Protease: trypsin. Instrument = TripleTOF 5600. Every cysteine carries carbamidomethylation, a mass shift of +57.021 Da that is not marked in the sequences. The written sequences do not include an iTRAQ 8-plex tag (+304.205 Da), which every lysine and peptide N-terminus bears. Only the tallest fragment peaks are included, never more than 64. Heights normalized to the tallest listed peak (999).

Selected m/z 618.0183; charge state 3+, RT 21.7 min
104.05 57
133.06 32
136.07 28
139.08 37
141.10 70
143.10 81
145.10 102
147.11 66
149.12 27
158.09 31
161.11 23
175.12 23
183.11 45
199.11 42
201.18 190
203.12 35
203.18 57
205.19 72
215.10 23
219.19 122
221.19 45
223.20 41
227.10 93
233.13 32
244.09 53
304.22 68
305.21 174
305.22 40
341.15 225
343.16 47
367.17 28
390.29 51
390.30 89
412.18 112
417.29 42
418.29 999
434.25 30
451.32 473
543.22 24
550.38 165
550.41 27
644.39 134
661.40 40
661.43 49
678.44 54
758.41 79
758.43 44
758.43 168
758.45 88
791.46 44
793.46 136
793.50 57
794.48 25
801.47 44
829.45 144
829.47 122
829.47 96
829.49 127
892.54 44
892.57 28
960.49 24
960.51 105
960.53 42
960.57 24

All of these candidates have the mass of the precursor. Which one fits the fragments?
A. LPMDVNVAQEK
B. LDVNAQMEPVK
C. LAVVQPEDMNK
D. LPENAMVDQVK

Answer: D
Ion types: b and y; matched: 2 for A, 3 for B, 2 for C and 10 for D.

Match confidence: 99%
Explained peaks:
m/z 451.32: y1
m/z 550.38: y2
m/z 678.44: y3
m/z 793.46: y4
m/z 892.54: y5
m/z 418.29: b1
m/z 644.39: b3
m/z 758.43: b4
m/z 829.47: b5
m/z 960.51: b6
m/z 390.30: a1
m/z 801.47: a5
m/z 199.11: int. PE-CO
m/z 227.10: int. PE
m/z 341.15: int. PEN
m/z 343.16: int. VDQ
m/z 412.18: int. PENA
m/z 543.22: int. PENAM
m/z 104.05: imm M
m/z 305.21: whole tag